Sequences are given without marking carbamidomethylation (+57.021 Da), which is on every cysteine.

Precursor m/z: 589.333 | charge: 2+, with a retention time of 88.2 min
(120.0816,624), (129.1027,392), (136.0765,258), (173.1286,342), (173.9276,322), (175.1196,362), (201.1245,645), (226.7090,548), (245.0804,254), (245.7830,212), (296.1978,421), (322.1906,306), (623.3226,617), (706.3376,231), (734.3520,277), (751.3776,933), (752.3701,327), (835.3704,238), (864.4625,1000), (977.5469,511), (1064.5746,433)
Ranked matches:
#1 ISILQTAEFR: almost certain, 99%
Mods: none
Monoisotopic mass: 1176.6503 Da
Intensity explained: 70%
Taxon: Homo sapiens
Neutral mass: 1176.651 Da
Cleavage: one end was not made by the enzyme
Fragment assignments:
ion	m/z
y(1)	175.1196
y(2)	322.1906
y(5)	623.3226
y(6)	751.3776
y(7)	864.4625
y(8)	977.5469
y(9)	1064.5746
b(2)	201.1245
y(6)-NH3	734.3520
b(3)-H2O	296.1978
a(2)	173.1286
Imm-F	120.0816

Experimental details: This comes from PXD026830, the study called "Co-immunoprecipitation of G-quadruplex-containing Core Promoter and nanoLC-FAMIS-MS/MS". The sample was prepared from Homo sapiens. Sample conditions: strain: HEK293T; material: nuclear extract; extract: pull-down with biotinylated G4-containing core promoter DNA; treatment: TMPyP4; dose: 20 µM. For digestion, trypsin was used. Note that the data were acquired on Orbitrap Exploris 480 with HCD fragmentation.